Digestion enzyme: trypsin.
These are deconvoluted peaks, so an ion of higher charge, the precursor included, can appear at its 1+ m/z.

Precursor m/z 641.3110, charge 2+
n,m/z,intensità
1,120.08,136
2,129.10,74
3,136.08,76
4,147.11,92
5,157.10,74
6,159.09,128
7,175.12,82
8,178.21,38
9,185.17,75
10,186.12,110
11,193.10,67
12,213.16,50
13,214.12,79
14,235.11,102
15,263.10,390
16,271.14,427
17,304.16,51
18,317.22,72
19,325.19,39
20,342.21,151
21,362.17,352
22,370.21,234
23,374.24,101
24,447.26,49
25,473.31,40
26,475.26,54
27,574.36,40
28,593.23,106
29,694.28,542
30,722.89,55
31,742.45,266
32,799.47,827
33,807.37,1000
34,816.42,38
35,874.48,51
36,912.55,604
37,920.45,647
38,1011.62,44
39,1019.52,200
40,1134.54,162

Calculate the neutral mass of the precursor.
That works out to 1280.607 Da: (m/z − 1.00728) × 2.

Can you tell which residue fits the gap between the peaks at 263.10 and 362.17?
A difference of 99.07 is observed; it matches valine (V), residue mass 99.07.

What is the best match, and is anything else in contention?
FDVIITC(+57.02)EER, almost certain

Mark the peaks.
y1 = 175.12; y2 = 304.16; y4 = 593.23; y5 = 694.28; y6 = 807.37; y7 = 920.45; y8 = 1019.52; y9 = 1134.54; b2 = 263.10; b3 = 362.17; b4 = 475.26; a2 = 235.11; a4 = 447.26; internal-VI-CO = 185.17; internal-VI = 213.16; imm(F) = 120.08

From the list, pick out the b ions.
b2, b3 and b4.

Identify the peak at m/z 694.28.
The annotation at m/z 694.28 is y5, which stands for the last 5 residues (TCEER), charge 1+.